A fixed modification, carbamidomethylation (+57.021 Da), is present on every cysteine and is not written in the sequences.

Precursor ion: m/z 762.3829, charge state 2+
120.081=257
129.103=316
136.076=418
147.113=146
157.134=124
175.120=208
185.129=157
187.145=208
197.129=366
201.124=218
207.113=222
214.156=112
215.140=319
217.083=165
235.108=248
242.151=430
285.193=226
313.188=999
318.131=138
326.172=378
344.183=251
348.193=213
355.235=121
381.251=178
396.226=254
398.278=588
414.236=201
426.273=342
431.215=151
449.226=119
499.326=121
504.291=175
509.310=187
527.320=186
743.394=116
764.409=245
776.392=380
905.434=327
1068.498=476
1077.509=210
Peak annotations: 175.120 (y1 +R); 504.291 (y5); 235.108 (b2 +AY); 348.193 (b3 +L); 1077.509 (b10); 207.113 (a2); 136.076 (Y immonium)
Likeliest peptide: AYLVNTGWN[+0.9840]GSGKR
ID confidence: toss-up
Other candidates: AYLVN[+0.9840]TGWNGSGKR (long shot)

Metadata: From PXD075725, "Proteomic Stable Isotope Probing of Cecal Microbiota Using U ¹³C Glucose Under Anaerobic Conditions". The digest was prepared with trypsin. Tandem mass spectra were obtained on Orbitrap Fusion Lumos by means of HCD fragmentation.